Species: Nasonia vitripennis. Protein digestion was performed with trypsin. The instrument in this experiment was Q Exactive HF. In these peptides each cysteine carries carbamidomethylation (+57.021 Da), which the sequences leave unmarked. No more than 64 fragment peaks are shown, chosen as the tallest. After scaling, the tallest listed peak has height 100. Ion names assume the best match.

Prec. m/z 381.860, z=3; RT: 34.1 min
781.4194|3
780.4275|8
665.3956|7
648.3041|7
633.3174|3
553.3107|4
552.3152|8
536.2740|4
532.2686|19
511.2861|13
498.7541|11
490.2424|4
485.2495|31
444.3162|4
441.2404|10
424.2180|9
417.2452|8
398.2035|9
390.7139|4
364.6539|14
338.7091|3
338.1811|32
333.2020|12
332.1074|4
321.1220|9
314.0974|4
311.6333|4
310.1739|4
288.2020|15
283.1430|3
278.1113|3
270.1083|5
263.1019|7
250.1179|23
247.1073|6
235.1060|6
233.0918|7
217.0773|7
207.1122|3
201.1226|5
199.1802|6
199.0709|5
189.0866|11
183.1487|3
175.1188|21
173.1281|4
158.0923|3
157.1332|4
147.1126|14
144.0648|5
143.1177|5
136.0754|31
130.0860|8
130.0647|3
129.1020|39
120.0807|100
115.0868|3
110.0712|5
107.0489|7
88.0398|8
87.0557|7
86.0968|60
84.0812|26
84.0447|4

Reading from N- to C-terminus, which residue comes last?
Lysine (K)

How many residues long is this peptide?
9 residues.

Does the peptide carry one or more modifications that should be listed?
Modifications to report: none.

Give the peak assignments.
84.0812 imm K-17
86.0968 imm L/I
87.0557 imm N
88.0398 imm D
120.0807 imm F
129.1020 y1-18
130.0860 y1-17
136.0754 imm Y
147.1126 y1
235.1060 a2
250.1179 internal NY-28
263.1019 b2
278.1113 internal NY
310.1739 y2
314.0974 internal DTD-18
332.1074 internal DTD
333.2020 y5(2+)
390.7139 y6(2+)
424.2180 y3
441.2404 y7(2+)
490.2424 y8-17(2+)
498.7541 y8(2+)
552.3152 y4
665.3956 y5
780.4275 y6

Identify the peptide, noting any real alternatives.
FDTDLKNYK
Reliability: 99%

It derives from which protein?
PCI domain-containing protein (A0A7M7M1Y4), residues 136 to 144.

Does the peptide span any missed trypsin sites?
After K6; 1 in total.

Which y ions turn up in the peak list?
y1, y2, y3, y4, y5, y6, y7 and y8.